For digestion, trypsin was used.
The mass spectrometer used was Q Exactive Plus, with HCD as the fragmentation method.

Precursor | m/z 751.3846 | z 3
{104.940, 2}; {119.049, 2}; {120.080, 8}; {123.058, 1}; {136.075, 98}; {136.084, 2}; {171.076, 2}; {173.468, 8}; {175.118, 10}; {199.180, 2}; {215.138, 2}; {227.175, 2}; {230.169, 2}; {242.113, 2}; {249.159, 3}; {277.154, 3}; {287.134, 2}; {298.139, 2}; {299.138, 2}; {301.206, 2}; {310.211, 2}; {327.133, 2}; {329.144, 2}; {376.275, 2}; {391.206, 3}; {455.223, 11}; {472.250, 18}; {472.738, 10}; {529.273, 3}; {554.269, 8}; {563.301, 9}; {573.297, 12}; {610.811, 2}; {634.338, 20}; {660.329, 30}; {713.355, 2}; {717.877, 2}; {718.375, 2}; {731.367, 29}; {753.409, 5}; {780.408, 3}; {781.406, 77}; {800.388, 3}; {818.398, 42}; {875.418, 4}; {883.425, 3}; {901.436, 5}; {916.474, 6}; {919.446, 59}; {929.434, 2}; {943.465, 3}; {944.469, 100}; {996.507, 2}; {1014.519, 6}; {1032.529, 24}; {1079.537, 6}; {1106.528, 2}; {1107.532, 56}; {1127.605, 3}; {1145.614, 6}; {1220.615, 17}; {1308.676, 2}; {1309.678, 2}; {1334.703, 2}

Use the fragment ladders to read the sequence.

Converting the precursor at m/z 751.3846 (3+) to neutral mass gives 2251.132 Da.

The y ladder begins at 19.018 (water plus a proton) and is read from the C-terminus:
y1 175.118: +156.100 = R
y(n) 472.250: +297.132 = a gap that this step does not resolve
y(n) 573.297: +101.047 = T
y(n) 660.329: +87.032 = S
y(n) 731.367: +71.038 = A
y(n) 818.398: +87.031 = S
y(n) 919.446: +101.048 = T
y(n) 1032.529: +113.083 = L/I
y(n) 1145.614: +113.085 = L/I
y(n) 1308.676: +163.062 = Y
Remainder from the last y ion to MH+: 943.46 = a gap that this step does not resolve

Stepping through the b ions from the N-terminus, beginning from a proton (1.007):
b1 301.206: +300.199 = A with the terminal +229.16
b3 563.301: +262.095 = a gap, perhaps D + F, or M + M
b4 634.338: +71.037 = A
b5 781.406: +147.068 = F
b6 944.469: +163.063 = Y
b7 1107.532: +163.063 = Y
b8 1220.615: +113.083 = L/I

Together the steps give [+229.1629]-A<gap 262.095>AFYYLLTSAST<gap 297.132>R, with each open stretch written as its mass. I and L are not distinguished.

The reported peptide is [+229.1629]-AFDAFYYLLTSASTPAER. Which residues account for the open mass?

262.095 Da is FD, whose residues add up to 262.095.
297.132 Da is PAE, whose residues add up to 297.132.
The peptide's calculated mass is 2251.136 Da.

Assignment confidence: almost certain
Identified fragments: 944.469 [b6], 136.075 [immonium Y], 781.406 [b5], 919.446 [y9], 1107.532 [b7], 818.398 [y8], 660.329 [y6], 731.367 [y7], 1032.529 [y10], 634.338 [b4], 472.250 [y4], 1220.615 [b8], 573.297 [y5], 455.223 [y4-NH3], 175.118 [y1], 563.301 [b3], 120.080 [immonium F], 1079.537 [a7], 916.474 [a6], 1014.519 [y10-H2O], 1145.614 [y11], 901.436 [y9-H2O], 753.409 [a5], 800.388 [y8-H2O], 1127.605 [y11-H2O], 277.154 [internal YL], 249.159 [internal YL-CO], 299.138 [internal YY-CO], 215.138 [internal LT], 298.139 [internal PAE], 230.169 [tag ion], 1309.678 [y12 iso1], 227.175 [internal LL], 1308.676 [y12], 713.355 [y7-H2O], 199.180 [internal LL-CO], 301.206 [b1], 327.133 [internal YY], 287.134 [y2-NH3]